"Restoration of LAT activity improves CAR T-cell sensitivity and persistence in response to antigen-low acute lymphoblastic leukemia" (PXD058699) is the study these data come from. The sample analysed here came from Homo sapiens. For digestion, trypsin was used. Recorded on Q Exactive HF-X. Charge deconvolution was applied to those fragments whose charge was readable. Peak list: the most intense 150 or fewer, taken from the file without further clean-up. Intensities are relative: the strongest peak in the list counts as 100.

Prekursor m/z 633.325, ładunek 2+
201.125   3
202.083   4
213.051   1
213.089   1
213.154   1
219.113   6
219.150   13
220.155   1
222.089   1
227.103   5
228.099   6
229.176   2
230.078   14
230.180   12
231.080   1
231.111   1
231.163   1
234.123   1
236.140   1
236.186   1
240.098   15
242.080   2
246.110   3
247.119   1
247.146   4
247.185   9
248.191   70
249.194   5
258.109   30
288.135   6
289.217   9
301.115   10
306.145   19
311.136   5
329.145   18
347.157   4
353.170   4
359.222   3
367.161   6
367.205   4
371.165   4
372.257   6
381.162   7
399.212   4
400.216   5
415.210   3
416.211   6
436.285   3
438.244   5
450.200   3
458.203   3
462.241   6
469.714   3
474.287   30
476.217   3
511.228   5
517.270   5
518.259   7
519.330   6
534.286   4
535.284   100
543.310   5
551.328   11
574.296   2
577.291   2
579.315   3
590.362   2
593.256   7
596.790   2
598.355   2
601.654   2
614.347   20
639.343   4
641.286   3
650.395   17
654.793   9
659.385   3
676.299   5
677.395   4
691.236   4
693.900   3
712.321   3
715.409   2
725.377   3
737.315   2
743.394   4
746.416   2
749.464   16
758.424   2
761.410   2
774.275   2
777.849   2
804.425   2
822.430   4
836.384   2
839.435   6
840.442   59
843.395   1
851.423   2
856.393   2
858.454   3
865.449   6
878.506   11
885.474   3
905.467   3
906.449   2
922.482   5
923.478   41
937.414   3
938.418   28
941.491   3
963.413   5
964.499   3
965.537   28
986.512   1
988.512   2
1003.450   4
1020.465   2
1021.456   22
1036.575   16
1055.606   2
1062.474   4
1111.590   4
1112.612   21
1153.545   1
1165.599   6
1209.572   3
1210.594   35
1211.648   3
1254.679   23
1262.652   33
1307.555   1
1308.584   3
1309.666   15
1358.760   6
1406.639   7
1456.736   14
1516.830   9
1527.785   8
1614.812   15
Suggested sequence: NDASEVVLAGER[+6.0201]
Probability: 90%
Not ruled out: none
Modified residues: a heavy SILAC label on R12; Formula: C45[13C]6H86N16O21; Theoretical neutral mass: 1264.6355 Da; Matched intensity: 12%; Backbone bonds with an ion: 8 of 11; Protein: E3 ubiquitin-protein ligase UHRF1 (UHRF1, Q96T88); Protein positions: 365-376; Measured neutral mass: 1264.635 Da
Fragment assignments:
- a2, 202.083
- b2-NH3, 213.051
- b2, 230.078
- b2+i, 231.080
- b3, 301.115
- y3, 367.205
- y4, 438.244
- y5, 551.328
- y6, 650.395
- y7, 749.464
- y8, 878.506
- y9, 965.537
- y10, 1036.575